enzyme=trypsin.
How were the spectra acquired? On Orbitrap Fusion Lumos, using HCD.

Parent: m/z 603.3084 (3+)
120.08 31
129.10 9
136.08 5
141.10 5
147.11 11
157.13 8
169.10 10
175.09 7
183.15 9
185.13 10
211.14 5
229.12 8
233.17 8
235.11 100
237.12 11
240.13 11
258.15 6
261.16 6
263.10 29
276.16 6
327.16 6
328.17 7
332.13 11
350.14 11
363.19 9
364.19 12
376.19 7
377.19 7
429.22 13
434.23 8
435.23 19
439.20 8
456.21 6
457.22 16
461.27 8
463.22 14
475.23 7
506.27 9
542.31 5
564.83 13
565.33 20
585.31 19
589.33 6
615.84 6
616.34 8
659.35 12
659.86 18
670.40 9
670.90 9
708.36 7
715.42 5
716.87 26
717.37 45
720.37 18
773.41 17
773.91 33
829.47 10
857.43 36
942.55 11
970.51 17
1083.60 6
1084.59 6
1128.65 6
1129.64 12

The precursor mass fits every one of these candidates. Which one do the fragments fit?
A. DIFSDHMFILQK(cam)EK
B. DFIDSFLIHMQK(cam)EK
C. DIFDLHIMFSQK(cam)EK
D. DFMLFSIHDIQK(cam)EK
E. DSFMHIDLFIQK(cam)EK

DFIDSFLIHMQK(cam)EK, candidate B. Matched b and y ions stand at 9 for A, 16 for B, 8 for C, 6 for D and 5 for E.

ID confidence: strong
Annotated peaks:
a2 235.11
y11++ M+1 717.37
y6 857.43
Imm-F 120.08
b2 263.10
y11++ 716.87
y5 720.37
y10++ M+1 659.86
y12++ 773.41
y7 970.51
int(FIDS) 463.22
y6++ 429.22
y10++ 659.35
y1 147.11
int(DSF) 350.14
int(DSF-H2O) 332.13
y1-H2O 129.10
int(ID) 229.12
int(FI-CO) 233.17
y3 461.27
y9++ M+1 616.34
y11-NH3++ 708.36
b3 376.19
y2-H2O 258.15
y8 M+1 1084.59
int(FI) 261.16
y9++ 615.84
y4 589.33
y8 1083.60
y2 276.16
y8++ 542.31